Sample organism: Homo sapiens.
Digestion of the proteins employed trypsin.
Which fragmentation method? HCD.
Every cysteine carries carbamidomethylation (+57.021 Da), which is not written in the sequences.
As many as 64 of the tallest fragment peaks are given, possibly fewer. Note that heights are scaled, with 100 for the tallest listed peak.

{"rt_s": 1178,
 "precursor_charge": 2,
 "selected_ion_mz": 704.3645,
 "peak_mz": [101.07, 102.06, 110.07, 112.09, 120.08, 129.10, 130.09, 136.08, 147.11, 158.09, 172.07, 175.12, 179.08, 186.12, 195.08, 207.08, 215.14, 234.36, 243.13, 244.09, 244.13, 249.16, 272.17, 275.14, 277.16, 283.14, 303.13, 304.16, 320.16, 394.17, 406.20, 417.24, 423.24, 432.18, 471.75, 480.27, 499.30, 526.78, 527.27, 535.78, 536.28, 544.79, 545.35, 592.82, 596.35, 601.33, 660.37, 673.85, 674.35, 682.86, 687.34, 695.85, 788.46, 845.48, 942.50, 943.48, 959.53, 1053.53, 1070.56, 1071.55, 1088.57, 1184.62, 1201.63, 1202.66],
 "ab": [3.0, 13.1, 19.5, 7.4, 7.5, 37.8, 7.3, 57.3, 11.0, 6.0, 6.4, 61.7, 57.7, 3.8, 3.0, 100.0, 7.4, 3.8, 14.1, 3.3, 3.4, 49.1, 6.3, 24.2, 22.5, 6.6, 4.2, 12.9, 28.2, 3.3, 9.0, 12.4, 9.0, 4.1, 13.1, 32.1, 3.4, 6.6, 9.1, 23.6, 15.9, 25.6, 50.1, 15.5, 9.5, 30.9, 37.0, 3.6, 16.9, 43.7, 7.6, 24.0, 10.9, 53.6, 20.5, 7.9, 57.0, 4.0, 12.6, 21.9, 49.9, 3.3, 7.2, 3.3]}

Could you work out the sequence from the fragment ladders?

Precursor neutral mass is 1406.714 Da (m/z 704.3645, charge state 2+).

From a start of water plus a proton (19.018), the y ions read from the C-terminal end:
y1 175.12: +156.10 = R
y2 304.16: +129.04 = E
y3 417.24: +113.08 = L/I
y4 545.35: +128.11 = K
y5 660.37: +115.02 = D
y6 788.46: +128.09 = K
y7 845.48: +57.02 = G
y8 959.53: +114.05 = N
y9 1088.57: +129.04 = E
From the last y ion up to MH+: 319.15 = a gap, perhaps R + Y

b series, read from the N-terminus, beginning at a proton (1.007):
b1 207.08: +206.07 = Y with the terminal +43.01
b2 320.16: +113.08 = L/I

We match the spectrum to (carb)-YLENGKDKLER, calculated mass 1406.715 Da. The ladders do not distinguish L from I.

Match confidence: secure, 99%
Peak annotations: immonium E 102.06, immonium R-NH3 112.09, immonium Y 136.08, y1-NH3 158.09, internal-NG 172.07, y1 175.12, a1 179.08, internal-GK 186.12, b1 207.08, internal-LE-CO 215.14, internal-LE 243.13, internal-EN 244.09, internal-KD 244.13, y2 304.16, b2 320.16, y3 417.24, y7(2+) 423.24, y8-NH3(2+) 471.75, y8(2+) 480.27, y9-H2O(2+) 535.78, y9-NH3(2+) 536.28, y9(2+) 544.79, y4 545.35, y10-NH3(2+) 592.82, y10(2+) 601.33, y5 660.37, p-NH3(2+) 695.85, y6 788.46, y7 845.48, y8-NH3 942.50, y8 959.53, y9-H2O 1070.56, y9-NH3 1071.55, y9 1088.57, y10-NH3 1184.62